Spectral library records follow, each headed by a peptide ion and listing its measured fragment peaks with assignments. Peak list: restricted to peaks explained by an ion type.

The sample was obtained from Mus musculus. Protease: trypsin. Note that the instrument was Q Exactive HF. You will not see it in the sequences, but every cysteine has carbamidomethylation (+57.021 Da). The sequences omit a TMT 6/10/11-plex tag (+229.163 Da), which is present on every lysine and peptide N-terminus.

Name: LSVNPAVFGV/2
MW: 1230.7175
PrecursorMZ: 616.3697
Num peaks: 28
118.087 3 y1
120.081 52 Imm-F
141.102 4 int. PA-CO
169.097 4 int. PA
175.108 6 y2
177.103 5 int. FG-CO
205.098 9 int. FG
214.119 1 int. VN
219.150 4 int. VF-CO
230.171 16 intact tag
247.144 1 int. VF
268.166 2 int. PAV
315.260 4 a1
322.177 2 y3
343.255 9 b1
402.292 1 a2
412.277 2 b2-H2O
430.287 14 b2
501.361 4 a3
511.344 2 b3-H2O
529.356 16 b3
643.399 100 b4
740.453 8 b5
783.494 7 a6
794.464 1 b6-NH3
811.490 19 b6
882.563 2 a7
910.556 2 b7
Estimated confidence: 0.99

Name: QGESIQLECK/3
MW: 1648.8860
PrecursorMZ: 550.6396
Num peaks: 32
101.072 21 Imm-Q
102.056 8 Imm-E
133.043 5 Imm-C(cam)
214.155 4 int. IQ-CO
215.139 5 int. LE-CO
225.124 2 int. LE-H2O
230.171 62 intact tag
242.150 2 int. IQ
243.134 2 int. LE
260.143 2 y2-NH3++
268.657 4 y2++
330.235 4 a1
358.229 19 b1
376.276 47 y1
398.224 2 b2-NH3
415.251 13 b2
516.299 12 a3
519.280 2 y2-NH3
536.307 56 y2
544.294 51 b3
603.332 21 a4
613.315 41 b4-H2O
631.326 100 b4
647.339 10 y3-H2O
665.350 29 y3
716.416 21 a5
726.401 5 b5-H2O
744.411 25 b5
778.432 15 y4
844.475 7 a6
872.469 24 b6
889.466 4 y5-NH3
Estimated confidence: 0.99